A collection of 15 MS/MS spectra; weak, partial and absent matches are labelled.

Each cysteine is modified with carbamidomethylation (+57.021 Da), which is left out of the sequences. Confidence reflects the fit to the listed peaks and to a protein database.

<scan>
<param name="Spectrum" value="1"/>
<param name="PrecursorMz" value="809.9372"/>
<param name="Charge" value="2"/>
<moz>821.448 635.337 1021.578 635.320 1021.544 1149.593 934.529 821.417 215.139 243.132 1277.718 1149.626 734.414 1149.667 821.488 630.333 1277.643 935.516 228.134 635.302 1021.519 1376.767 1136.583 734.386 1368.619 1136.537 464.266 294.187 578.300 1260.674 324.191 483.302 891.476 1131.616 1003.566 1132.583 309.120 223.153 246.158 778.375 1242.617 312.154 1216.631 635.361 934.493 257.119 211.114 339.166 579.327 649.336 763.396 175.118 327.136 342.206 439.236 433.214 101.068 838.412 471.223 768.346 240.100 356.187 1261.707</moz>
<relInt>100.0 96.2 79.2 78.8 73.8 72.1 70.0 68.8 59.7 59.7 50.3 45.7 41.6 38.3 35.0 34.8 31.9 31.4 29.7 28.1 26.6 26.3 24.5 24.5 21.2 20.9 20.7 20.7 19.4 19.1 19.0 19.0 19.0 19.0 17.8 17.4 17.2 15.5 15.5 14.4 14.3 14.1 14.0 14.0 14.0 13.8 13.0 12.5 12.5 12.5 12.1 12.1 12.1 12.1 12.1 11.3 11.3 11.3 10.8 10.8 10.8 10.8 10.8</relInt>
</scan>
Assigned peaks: 175.118 is y1+ +R, 246.158 is y2+ +A, 464.266 is y4+ +FA, 578.300 is y5+ +N, 635.320 is y6+ +G, 734.386 is y7+ +V, 821.417 is y8+ +S, 934.493 is y9+ +L, 1021.544 is y10+ +S, 1149.593 is y11+ +Q, 1277.643 is y12+ +Q, 243.132 is b2+ +EI, 342.206 is b3+ +V, 1132.583 is y11-NH3+, 630.333 is y12-H2O++, 324.191 is b3-H2O+, 215.139 is a2+, 356.187 is VQQ internal
Likeliest peptide: EIVQQSLSVGNFAAR (confident, 99%)

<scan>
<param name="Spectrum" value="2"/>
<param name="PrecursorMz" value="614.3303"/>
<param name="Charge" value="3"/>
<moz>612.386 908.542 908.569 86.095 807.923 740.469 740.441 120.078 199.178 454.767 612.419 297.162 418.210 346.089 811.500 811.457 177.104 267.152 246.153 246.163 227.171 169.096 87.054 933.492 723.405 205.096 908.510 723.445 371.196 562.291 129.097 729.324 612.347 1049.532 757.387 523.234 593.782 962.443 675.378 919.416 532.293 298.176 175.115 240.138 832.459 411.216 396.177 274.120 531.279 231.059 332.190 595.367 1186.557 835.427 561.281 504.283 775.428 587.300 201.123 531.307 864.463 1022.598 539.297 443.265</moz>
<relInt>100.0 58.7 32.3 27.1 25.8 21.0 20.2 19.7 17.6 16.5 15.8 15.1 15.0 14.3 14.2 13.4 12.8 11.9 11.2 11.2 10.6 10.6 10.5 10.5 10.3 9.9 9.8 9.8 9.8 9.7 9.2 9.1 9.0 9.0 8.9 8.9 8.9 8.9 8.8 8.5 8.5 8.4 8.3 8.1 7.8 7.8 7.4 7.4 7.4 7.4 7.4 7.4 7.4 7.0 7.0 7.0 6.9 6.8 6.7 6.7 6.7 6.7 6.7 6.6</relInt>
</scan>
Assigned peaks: 332.190 is y3+ +QGK, 562.291 is y5+ +TE, 675.378 is y6+ +L, 962.443 is y9+ +DGD, 1186.557 is y11+ +HS, 593.782 is y11++, 757.387 is y14++ +TIL, 807.923 is y15++ +T, 864.463 is y16++ +L, 227.171 is b2+ +LL, 199.178 is a2+, 86.095 is immonium L/I
Likeliest peptide: LLTTILHSDGDLTEQGK (probable, 90%)

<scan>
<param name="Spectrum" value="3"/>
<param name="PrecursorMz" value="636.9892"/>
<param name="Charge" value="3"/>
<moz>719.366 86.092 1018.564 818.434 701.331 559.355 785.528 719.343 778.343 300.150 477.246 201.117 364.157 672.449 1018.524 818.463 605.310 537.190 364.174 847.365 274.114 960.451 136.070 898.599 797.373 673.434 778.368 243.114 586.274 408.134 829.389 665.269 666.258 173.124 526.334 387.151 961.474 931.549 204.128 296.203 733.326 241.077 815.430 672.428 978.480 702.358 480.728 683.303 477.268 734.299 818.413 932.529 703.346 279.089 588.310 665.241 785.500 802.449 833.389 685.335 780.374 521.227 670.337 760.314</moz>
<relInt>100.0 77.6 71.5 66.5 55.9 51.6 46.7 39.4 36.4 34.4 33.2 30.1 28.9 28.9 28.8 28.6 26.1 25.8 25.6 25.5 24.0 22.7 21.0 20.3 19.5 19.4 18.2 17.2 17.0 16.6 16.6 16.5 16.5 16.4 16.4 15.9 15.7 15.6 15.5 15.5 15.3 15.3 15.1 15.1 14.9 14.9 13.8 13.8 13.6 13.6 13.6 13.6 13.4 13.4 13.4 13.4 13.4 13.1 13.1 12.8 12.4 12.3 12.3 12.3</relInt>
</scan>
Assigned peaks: 364.157 is y3+ +CGK, 477.246 is y4+ +I, 605.310 is y5+ +Q, 719.343 is y6+ +N, 818.413 is y7+ +V, 1018.524 is y9+ +SL, 408.134 is b3+ +YDE, 537.190 is b4+ +E, 665.241 is b5+ +Q, 760.314 is b6-H2O+
Likeliest peptide: YDEEQIISLVNQICGK (probable, 90%)

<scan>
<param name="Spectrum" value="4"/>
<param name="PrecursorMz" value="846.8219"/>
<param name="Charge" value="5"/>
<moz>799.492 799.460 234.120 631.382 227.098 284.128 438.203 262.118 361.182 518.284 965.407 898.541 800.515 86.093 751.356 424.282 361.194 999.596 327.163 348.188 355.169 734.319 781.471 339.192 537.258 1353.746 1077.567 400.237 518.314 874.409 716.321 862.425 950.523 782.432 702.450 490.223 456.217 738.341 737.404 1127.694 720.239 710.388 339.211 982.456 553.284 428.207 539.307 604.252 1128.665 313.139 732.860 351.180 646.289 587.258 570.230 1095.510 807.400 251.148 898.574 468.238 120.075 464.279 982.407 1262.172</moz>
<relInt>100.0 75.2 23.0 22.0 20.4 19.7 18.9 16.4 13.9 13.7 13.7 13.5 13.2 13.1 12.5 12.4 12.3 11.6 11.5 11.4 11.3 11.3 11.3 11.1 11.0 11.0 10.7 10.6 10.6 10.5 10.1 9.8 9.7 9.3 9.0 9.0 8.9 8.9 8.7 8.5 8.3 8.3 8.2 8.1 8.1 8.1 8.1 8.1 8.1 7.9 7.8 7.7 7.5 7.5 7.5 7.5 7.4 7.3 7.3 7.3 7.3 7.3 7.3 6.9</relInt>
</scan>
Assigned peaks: 348.188 is y3+ +SNK, 518.284 is y5+ +GL, 631.382 is y6+ +L, 799.460 is y8+ +PA, 400.237 is y8++, 898.541 is y9+ +V, 999.596 is y10+ +T, 1353.746 is y14+, 262.118 is b2+ +NF, 361.182 is b3+ +V, 490.223 is b4+ +E, 982.407 is b8+, 1095.510 is b9+ +I, 781.471 is y8-H2O+, 782.432 is y8-NH3+, 587.258 is b5-NH3+, 734.319 is b6-NH3+, 234.120 is a2+, 351.180 is NHV internal
Likeliest peptide: NFVENFCAITGQSLNHVLCNQDSDLPEGATVPALGLSNK (probable, 90%)

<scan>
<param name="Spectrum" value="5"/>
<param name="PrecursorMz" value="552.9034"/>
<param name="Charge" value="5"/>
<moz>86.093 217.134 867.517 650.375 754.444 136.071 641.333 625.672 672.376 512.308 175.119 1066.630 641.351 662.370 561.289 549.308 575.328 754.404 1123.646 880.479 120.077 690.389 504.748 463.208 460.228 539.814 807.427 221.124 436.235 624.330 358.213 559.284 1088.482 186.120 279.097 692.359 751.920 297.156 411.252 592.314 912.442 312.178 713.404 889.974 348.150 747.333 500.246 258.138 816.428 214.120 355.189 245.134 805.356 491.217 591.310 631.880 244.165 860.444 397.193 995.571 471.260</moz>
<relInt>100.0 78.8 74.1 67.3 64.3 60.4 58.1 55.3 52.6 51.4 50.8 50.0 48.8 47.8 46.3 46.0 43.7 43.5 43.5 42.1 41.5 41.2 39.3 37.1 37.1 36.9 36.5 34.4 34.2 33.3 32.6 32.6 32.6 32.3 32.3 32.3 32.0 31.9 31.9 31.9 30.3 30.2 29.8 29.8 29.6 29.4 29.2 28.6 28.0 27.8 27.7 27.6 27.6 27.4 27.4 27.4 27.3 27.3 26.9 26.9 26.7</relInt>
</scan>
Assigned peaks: 175.119 is y1+ +R, 312.178 is y2+ +H, 411.252 is y3+ +V, 641.333 is y5+ +ET, 867.517 is y7+ +LL, 995.571 is y8+ +Q, 559.284 is b5+, 672.376 is b6+ +I, 807.427 is y15-NH3++, 297.156 is b3-H2O+
Likeliest peptide: VSQMLILTPFQGQGHGAQLLETVHR (probable, 90%)

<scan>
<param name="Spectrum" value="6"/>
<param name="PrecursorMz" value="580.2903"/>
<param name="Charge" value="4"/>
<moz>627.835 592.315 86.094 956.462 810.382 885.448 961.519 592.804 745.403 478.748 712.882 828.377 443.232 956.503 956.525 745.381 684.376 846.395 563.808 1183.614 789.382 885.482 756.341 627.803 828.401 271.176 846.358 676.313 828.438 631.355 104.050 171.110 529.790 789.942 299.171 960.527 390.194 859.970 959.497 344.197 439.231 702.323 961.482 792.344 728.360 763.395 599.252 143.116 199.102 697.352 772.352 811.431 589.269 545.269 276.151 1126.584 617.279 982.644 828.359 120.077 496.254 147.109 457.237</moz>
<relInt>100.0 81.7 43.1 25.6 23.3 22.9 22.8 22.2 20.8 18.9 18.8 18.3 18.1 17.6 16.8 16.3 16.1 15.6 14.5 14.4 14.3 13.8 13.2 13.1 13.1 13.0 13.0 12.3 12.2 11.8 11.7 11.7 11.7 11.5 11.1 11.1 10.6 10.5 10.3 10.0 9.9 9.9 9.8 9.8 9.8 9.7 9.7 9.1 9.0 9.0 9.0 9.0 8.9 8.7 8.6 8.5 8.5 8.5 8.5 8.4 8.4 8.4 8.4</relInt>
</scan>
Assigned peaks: 828.438 is y7+, 885.448 is y8+ +G, 443.232 is y8++, 956.503 is y9+ +A, 478.748 is y9++, 956.462 is y20++, 171.110 is b2+ +GL, 789.382 is b18++, 143.116 is a2+, 86.094 is immonium L/I
Likeliest peptide: GLVHAAGPGQDSGSQAGSPPTRDR (probable, 90%)

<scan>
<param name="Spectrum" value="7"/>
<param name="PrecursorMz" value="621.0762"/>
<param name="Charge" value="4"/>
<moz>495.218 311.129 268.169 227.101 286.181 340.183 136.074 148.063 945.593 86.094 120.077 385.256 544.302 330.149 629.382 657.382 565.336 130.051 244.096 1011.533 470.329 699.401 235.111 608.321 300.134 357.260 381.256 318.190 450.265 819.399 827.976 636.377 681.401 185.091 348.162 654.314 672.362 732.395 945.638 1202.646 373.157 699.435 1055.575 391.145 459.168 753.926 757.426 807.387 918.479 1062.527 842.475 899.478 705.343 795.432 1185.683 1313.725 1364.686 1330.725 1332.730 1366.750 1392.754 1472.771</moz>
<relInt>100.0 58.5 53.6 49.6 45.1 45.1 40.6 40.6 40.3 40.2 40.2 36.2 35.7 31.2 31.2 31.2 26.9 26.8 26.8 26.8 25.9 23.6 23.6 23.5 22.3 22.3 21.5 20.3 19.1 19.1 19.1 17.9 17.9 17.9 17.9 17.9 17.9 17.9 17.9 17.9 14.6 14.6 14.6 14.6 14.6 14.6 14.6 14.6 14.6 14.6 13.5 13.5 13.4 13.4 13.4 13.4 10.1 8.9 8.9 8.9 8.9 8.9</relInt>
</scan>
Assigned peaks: 148.063 is y1+ +E, 311.129 is y2+ +Y, 495.218 is y4+ +PS, 286.181 is b3+ +ATL, 385.256 is b4+ +V, 1330.725 is b12+, 130.051 is y1-H2O+, 268.169 is b3-H2O+, 681.401 is b7-H2O+, 330.149 is PSY-H2O internal, 348.162 is PSY internal
Likeliest peptide: ATLVLNSLQDFQPELFGLPSYE (probable, 90%)

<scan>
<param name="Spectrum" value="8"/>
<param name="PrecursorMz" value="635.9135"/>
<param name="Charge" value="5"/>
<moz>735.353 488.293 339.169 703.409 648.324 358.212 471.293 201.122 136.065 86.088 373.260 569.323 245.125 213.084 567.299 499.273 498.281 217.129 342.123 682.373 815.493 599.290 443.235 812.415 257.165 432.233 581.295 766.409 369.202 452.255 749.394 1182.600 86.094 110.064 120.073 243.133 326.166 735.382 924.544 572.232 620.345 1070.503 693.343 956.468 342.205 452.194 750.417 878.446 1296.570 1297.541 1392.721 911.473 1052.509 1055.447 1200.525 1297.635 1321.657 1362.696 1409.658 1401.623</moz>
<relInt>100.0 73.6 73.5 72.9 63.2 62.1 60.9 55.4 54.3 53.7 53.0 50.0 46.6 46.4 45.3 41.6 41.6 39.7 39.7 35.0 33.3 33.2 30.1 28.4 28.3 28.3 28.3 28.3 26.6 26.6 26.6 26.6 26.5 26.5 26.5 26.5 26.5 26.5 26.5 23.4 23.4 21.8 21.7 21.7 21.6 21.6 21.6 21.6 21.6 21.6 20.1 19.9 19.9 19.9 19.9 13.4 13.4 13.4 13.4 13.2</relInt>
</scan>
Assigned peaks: 373.260 is y3+ +VVR, 648.324 is y5+ +CD, 735.353 is y6+ +S, 1055.447 is b9+, 1296.570 is b11+ +LQ, 1409.658 is b12+ +L, 257.165 is y2-NH3+, 1052.509 is y18-NH3++, 339.169 is b3-H2O+, 452.255 is b4-H2O+, 581.295 is b5-H2O+, 201.122 is a2+, 358.212 is LPF internal, 86.094 is immonium L/I
Likeliest peptide: EVQLEEDPDLQLPFLLPEDGYSCDVVR (possible, 60%)

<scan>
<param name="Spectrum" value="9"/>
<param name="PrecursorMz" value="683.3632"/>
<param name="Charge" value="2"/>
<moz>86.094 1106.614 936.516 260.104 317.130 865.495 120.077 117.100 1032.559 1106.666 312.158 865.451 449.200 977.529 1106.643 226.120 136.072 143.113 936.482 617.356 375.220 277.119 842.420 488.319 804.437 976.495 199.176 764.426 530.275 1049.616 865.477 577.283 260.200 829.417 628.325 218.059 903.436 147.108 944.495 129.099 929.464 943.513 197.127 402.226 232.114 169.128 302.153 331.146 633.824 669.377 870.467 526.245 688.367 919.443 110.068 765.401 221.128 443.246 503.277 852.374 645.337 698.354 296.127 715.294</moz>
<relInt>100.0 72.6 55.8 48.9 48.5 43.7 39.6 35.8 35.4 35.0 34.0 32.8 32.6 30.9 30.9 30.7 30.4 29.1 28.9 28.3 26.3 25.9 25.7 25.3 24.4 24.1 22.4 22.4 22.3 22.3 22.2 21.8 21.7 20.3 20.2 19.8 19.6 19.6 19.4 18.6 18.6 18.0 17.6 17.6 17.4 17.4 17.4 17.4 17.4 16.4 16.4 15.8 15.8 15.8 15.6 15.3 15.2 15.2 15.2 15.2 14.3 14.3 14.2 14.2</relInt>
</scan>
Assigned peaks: 260.200 is y2+ +LK, 375.220 is y3+ +D, 488.319 is y4+ +I, 617.356 is y5+ +E, 764.426 is y6+ +F, 865.477 is y7+ +T, 936.516 is y8+ +A, 1049.616 is y9+ +L, 1106.614 is y10+ +G, 633.824 is y11++ +C, 260.104 is b2+ +VC, 317.130 is b3+ +G, 1032.559 is y9-NH3+, 232.114 is a2+, 331.146 is CGL internal, 86.094 is immonium L/I
Likeliest peptide: VCGLATFEIDLK (confident, 99%)

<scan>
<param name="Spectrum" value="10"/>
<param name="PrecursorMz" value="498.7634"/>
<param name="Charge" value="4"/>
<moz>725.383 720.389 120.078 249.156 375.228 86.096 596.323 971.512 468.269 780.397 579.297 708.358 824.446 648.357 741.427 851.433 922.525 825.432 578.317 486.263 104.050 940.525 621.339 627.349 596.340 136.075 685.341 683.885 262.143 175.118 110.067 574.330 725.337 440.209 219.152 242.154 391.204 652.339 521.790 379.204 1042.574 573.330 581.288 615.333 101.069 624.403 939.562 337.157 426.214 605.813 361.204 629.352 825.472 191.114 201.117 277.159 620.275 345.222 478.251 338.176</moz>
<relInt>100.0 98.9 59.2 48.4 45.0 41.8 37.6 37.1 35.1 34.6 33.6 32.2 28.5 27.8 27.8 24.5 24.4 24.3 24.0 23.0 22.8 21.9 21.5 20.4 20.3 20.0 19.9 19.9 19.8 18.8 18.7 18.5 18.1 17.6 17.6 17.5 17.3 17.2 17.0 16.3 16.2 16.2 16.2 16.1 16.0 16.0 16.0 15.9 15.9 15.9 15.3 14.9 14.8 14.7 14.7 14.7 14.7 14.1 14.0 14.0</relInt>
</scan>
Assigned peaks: 175.118 is y1+ +R, 468.269 is y4+ +GHV, 596.323 is y5+ +Q, 725.383 is y6+ +E, 824.446 is y7+ +V, 971.512 is y8+ +F, 486.263 is y8++, 581.288 is b5+, 780.397 is b7+ +QA, 851.433 is b8+ +A, 426.214 is b8++, 579.297 is y5-NH3+, 708.358 is y6-NH3+, 242.154 is AAV internal, 86.096 is immonium L/I, 104.050 is immonium M, 120.078 is immonium F
Likeliest peptide: MAQHLQAAVAFVEQGHVR (confident, 99%)

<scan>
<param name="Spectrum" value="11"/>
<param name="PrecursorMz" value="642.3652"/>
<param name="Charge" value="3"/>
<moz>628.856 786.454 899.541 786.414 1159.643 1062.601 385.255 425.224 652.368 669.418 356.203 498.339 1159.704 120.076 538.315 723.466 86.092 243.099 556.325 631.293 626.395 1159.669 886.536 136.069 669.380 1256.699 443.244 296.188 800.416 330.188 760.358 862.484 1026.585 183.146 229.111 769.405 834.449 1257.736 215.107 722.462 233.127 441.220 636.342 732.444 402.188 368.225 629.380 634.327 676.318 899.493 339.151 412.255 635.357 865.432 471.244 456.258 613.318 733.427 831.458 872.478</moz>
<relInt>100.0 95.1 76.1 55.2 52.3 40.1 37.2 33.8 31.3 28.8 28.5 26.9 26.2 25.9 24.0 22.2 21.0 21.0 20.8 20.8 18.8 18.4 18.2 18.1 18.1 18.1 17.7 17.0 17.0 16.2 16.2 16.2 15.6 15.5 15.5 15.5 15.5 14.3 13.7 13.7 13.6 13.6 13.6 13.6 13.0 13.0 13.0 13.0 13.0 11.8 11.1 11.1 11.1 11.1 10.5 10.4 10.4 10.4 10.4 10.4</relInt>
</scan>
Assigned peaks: 385.255 is y3+ +PLR, 498.339 is y4+ +L, 626.395 is y5+ +Q, 786.414 is y6+ +C, 1159.643 is y9+ +PYI, 1256.699 is y10+ +P, 628.856 is y10++, 669.380 is b6+, 368.225 is y3-NH3+, 769.405 is y6-NH3+, 733.427 is y12-NH3++, 652.368 is b6-NH3+, 631.293 is PPYIC internal
Likeliest peptide: NQLSLLPPYICQLPLR (probable, 90%)

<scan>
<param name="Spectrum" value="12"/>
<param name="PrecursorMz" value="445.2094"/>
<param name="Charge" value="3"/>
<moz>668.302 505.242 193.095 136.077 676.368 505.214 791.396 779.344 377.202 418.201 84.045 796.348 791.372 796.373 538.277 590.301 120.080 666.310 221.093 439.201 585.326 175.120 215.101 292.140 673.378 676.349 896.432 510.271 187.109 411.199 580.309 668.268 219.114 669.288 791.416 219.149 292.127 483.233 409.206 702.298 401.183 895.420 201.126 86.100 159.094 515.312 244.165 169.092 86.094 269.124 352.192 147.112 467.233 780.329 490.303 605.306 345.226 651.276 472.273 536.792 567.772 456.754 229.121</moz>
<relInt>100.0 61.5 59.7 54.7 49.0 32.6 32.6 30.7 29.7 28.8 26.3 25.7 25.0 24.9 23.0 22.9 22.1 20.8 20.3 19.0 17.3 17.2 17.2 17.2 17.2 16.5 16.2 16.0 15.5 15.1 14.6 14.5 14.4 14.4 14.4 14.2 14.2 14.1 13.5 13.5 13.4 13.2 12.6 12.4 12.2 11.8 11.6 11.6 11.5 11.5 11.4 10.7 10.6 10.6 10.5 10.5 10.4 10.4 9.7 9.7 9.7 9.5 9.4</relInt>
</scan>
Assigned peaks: 175.120 is y1+ +R, 418.201 is y3+ +NE, 505.242 is y4+ +S, 668.302 is y5+ +Y, 796.348 is y6+ +Q, 895.420 is y7+ +V, 221.093 is b2+ +GY, 292.127 is b3+ +A, 439.201 is b4+ +F, 401.183 is y3-NH3+, 651.276 is y5-NH3+, 779.344 is y6-NH3+, 193.095 is a2+, 84.045 is immonium E-H2O, 120.080 is immonium F, 136.077 is immonium Y
Likeliest peptide: GYAFVQYSNER (confident, 99%)

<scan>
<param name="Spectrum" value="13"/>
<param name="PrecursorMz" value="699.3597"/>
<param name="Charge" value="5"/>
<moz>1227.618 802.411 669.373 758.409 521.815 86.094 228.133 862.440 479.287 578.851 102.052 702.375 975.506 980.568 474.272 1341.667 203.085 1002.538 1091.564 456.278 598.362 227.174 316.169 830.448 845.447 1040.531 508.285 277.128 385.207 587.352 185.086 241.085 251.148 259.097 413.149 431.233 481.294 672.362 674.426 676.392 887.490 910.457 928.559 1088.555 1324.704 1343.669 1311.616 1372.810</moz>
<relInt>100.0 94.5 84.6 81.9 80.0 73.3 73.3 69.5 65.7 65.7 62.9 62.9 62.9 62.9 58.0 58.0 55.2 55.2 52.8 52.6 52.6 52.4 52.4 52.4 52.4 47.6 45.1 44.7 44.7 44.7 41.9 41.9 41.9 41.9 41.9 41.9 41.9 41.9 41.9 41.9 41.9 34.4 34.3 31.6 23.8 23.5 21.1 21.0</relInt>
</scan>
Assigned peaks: 521.815 is y9++, 758.409 is y13++, 1088.555 is y19++, 228.133 is b2+ +VQ, 474.272 is b4+ +FV, 587.352 is b5+ +I, 887.490 is b8+ +TAQ, 86.094 is immonium L/I
Likeliest peptide: VQFVITAQEWDPSFEEALMDNPSLAFVRPR (possible, 60%)

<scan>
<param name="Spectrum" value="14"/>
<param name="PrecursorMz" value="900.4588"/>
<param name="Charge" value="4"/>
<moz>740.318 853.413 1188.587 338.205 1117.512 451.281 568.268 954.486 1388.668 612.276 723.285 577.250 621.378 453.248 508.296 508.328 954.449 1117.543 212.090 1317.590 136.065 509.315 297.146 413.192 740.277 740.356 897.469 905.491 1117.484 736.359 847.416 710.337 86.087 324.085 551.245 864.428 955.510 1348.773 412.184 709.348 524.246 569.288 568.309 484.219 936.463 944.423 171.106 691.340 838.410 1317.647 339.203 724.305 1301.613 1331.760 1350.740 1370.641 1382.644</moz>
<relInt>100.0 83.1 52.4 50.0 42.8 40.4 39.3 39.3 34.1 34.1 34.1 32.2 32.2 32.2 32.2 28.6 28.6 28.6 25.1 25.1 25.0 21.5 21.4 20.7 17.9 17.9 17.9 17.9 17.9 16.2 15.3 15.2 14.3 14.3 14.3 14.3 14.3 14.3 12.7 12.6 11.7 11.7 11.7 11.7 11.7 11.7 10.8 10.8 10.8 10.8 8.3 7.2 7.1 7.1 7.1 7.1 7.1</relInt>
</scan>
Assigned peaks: 577.250 is y4+, 740.318 is y5+ +Y, 853.413 is y6+ +I, 954.449 is y7+ +T, 1117.512 is y8+ +Y, 1317.590 is y10+ +EA, 338.205 is b3+ +[-17.0265]-QIL, 723.285 is y5-NH3+, 1370.641 is y11-H2O+, 412.184 is QDPA internal, 453.248 is PNIQ internal
Likeliest peptide: [-17.0265]-QILLGIQELLNEPNIQDPAQAEAYTIYCQNR (possible, 60%)

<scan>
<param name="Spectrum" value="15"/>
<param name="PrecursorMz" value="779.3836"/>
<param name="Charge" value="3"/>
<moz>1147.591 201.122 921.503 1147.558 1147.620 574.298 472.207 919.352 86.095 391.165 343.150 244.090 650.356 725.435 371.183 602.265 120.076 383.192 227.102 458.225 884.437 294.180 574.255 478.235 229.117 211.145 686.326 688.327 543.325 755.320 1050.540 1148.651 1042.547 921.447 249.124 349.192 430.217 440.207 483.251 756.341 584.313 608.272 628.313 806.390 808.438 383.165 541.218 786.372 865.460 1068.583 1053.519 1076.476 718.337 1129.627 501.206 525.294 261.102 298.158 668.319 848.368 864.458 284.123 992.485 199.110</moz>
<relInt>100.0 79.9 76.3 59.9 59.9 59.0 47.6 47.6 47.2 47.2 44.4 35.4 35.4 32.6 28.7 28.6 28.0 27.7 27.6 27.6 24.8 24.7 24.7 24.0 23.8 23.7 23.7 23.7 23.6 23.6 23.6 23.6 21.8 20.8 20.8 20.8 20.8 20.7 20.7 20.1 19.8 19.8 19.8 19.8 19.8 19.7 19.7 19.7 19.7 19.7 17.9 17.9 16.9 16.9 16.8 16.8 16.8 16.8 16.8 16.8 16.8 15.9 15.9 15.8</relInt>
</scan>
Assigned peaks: 294.180 is y2+ +FK, 650.356 is y5+ +QEV, 383.192 is y6++ +D, 864.458 is y7+ +V, 1147.558 is y10+ +PEG, 229.117 is b2+ +DI, 472.207 is b4+ +NE, 1076.476 is b9+, 201.122 is a2+, 284.123 is PEG internal, 391.165 is NEF internal, 86.095 is immonium L/I
Likeliest peptide: DINEFPLCSLPEGVDQEVFK (probable, 90%)

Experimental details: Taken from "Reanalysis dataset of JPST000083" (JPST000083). The sample was prepared from Homo sapiens. Deep proteome profiling of a human induced pluripotent stem cell line by single-shot LC-MS/MS on a two-meter monolithic silica C18 capillary column without prefractionation. there are no experimental groups. Proteins were cut into peptides with trypsin. Acquisition was done on TripleTOF 5600.